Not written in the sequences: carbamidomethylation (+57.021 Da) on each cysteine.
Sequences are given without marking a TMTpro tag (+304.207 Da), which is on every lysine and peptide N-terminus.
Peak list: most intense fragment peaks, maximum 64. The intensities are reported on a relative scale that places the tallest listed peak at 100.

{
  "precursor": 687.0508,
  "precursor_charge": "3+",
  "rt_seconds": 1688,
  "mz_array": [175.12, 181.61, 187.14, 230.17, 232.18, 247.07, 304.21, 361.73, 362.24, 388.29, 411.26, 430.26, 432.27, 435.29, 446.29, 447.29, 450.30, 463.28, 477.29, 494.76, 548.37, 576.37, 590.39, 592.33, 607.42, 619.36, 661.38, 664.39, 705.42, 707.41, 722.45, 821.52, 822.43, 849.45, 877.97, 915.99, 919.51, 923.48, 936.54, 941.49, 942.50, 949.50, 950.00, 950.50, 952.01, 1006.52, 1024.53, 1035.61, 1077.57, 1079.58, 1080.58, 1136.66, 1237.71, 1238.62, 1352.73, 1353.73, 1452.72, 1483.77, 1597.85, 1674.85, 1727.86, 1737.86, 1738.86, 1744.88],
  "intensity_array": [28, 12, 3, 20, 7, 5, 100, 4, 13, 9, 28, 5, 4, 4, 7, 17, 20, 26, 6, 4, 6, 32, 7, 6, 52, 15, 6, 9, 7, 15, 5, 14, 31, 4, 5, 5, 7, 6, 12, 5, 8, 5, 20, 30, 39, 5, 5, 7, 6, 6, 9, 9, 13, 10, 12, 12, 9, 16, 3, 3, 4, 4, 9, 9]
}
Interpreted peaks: 175.12 -> y(1) | 247.07 -> internal MD | 304.21 -> y(2) 2+ | 361.73 -> y(3) 2+ | 362.24 -> b(1) | 411.26 -> y(4) 2+ | 435.29 -> a(2) | 463.28 -> b(2) | 548.37 -> a(3) | 576.37 -> b(3) | 590.39 -> y(2)-NH3 | 607.42 -> y(2) | 619.36 -> y(8) 2+ | 705.42 -> y(3)-NH3 | 707.41 -> b(4) | 722.45 -> y(3) | 821.52 -> y(4) | 822.43 -> b(5) | 849.45 -> y(12) 2+ | 919.51 -> y(5)-NH3 | 923.48 -> b(6) | 936.54 -> y(5) | 1006.52 -> b(7)-H2O | 1024.53 -> b(7) | 1035.61 -> y(6) | 1136.66 -> y(7) | 1237.71 -> y(8) | 1238.62 -> b(9) | 1352.73 -> y(9) | 1353.73 -> y(9) M+1 | 1452.72 -> b(11) | 1483.77 -> y(10)
Putative IDs:
- GTIMDTTVDVDKR - 0.99
Calculated mass: 2058.1276 Da | Precursor error: +1.4 ppm | Explained intensity: 63% | Protein match: Dehydrogenase/reductase SDR family member 7B (DHRS7B, Q6IAN0) | Residues: 149-161 | Species: Homo sapiens | Residues whose order the peaks leave open: none

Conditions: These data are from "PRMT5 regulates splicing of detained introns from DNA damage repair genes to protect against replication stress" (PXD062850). The biological material was derived from Homo sapiens. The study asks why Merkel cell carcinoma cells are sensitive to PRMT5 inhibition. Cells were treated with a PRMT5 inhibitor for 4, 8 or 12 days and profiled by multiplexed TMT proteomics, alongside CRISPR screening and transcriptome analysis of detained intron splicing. The sample: material: Merkel cell carcinoma cells. Digestion of the proteins employed trypsin. Spectra were acquired by HCD fragmentation; the instrument was Orbitrap Eclipse.